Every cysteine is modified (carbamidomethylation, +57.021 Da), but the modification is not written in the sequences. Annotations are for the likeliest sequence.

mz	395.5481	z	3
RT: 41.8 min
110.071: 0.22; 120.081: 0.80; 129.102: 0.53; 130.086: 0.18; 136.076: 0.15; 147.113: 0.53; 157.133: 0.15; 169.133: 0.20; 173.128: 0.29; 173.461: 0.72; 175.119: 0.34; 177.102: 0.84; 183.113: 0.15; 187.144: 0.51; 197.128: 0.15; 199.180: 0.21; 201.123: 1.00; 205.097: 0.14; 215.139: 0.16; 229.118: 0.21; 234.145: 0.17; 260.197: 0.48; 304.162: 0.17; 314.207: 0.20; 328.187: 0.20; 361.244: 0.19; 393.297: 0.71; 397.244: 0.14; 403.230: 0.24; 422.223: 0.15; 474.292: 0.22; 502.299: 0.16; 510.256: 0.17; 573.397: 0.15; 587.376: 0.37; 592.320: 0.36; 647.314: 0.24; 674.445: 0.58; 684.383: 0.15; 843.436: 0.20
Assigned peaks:
201.12  a2
120.08  imm F
147.11  y1
129.10  y1-18
647.31  y5
110.07  imm H
229.12  b2
314.21  a3
843.44  y7
130.09  y1-17
510.26  y4
234.15  y2
422.22  y7(2+)
Proposed peptide: LDLPVHFESK
ID confidence: 0.99
Formula: C55H85N13O16; Calculated monoisotopic mass: 1183.6237 Da; Error: -1.1 ppm; Bonds covered: 6 of 9; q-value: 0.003; Residues the ladder does not order: L1-D2, P4-V5, F7-E8

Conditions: The peptides come from proteins digested with trypsin. Setup: Orbitrap Fusion, HCD.